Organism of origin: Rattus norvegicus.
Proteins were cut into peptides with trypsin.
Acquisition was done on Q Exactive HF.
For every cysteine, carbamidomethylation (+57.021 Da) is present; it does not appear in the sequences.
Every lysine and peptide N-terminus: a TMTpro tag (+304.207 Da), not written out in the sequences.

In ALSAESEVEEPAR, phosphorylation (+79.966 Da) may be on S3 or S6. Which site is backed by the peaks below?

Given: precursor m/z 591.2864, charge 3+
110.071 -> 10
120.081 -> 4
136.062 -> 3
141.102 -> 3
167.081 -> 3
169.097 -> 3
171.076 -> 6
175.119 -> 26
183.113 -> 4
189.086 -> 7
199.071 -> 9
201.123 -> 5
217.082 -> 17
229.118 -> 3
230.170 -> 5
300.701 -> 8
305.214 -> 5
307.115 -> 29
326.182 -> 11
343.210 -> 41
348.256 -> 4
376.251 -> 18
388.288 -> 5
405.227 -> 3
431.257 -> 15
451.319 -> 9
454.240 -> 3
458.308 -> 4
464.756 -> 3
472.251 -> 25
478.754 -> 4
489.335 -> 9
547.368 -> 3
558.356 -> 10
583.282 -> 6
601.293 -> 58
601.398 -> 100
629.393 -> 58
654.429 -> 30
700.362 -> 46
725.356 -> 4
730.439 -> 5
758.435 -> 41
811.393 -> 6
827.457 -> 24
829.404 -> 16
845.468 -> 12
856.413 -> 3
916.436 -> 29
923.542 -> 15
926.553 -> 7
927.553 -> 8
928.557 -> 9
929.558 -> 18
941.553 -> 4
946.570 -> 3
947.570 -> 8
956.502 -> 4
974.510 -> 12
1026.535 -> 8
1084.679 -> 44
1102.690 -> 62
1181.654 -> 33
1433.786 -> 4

The signal assigned to b5 at 856.413 and y8 at 916.436 is compatible with S3 and not with S6. The site turns out to be S3: ALS(ph)AESEVEEPAR.

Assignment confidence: 0.99
Peak labels: 141.102 is int. PA-CO; 169.097 is int. PA; 175.119 is y1; 189.086 is int. ES-CO; 199.071 is int. ES-H2O; 201.123 is int. EV-CO; 217.082 is int. ES; 229.118 is int. EV; 305.214 is intact tag; 326.182 is y3-NH3; 343.210 is y3; 348.256 is a1; 376.251 is b1; 454.240 is y4-H2O; 472.251 is y4; 489.335 is b2; 558.356 is b3-H3PO4; 583.282 is y5-H2O; 601.293 is y5; 629.393 is b4-H3PO4; 700.362 is y6; 758.435 is b5-H3PO4; 811.393 is y7-H2O; 829.404 is y7; 845.468 is b6-H3PO4; 856.413 is b5; 916.436 is y8; 974.510 is b7-H3PO4